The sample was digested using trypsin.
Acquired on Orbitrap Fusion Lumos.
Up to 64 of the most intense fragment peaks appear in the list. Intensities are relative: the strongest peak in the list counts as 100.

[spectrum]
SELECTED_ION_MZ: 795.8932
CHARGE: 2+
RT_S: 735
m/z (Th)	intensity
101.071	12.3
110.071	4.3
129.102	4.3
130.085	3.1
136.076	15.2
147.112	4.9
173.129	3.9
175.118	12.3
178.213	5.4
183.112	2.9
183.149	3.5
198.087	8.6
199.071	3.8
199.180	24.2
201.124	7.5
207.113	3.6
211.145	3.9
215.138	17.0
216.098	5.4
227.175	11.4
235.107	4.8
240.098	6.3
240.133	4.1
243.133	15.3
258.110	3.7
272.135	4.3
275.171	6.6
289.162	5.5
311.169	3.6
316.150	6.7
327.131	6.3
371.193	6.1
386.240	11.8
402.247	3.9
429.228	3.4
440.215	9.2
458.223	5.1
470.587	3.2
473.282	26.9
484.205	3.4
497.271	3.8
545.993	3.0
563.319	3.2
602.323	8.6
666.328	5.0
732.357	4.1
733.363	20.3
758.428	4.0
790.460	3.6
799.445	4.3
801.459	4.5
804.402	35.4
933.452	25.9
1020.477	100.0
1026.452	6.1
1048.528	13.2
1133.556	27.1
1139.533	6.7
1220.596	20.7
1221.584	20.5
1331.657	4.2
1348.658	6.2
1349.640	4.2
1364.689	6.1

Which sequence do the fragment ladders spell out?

The precursor is at m/z 795.8932, its charge is 2+, and its neutral mass is 1589.772 Da.

From a start of water plus a proton (19.018), the y ions read from the C-terminal end:
y1 175.118: +156.100 = R
y2 289.162: +114.044 = N
y3 402.247: +113.085 = L/I
y4 473.282: +71.035 = A
y5 602.323: +129.041 = E
y6 733.363: +131.040 = M
y7 804.402: +71.039 = A
y8 933.452: +129.050 = E
y9 1020.477: +87.025 = S
y10 1133.556: +113.079 = L/I
y11 1220.596: +87.040 = S
y12 1348.658: +128.062 = Q
Subtract the last y ion from the whole peptide (MH+): 242.12 = perhaps E + L/I, or K + N, or N + Q (order unknown)

b series, read from the N-terminus, starting from a proton (1.007):
b2 243.133: +242.126 = perhaps E + L/I, or K + N (order unknown)
b3 371.193: +128.060 = Q
b4 458.223: +87.030 = S

Combined: [242.126]QSLSEAMEALNR. These steps give only the mass of each gap. Mass does not tell L from I, so L stands for either.

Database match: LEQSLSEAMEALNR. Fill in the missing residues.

Gap 242.126 -> LE (242.127)
Calculated mass 1589.772 Da; observed 1589.772 Da.

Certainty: 0.99
Peak assignments: y1 at 175.118, y2 at 289.162, y3 at 402.247, y4 at 473.282, y5 at 602.323, y6 at 733.363, y7 at 804.402, y8 at 933.452, y9 at 1020.477, y10 at 1133.556, y11 at 1220.596, y12 at 1348.658, b2 at 243.133, b3 at 371.193, b4 at 458.223, y2-NH3 at 272.135, y12-NH3 2+ at 666.328, b4-H2O at 440.215, a2 at 215.138, internal SL-CO at 173.129, internal SL-H2O at 183.112, internal QS-H2O at 198.087, internal SL at 201.124, internal QS at 216.098, internal EQ-H2O at 240.098, internal EQ at 258.110, immonium Q at 101.071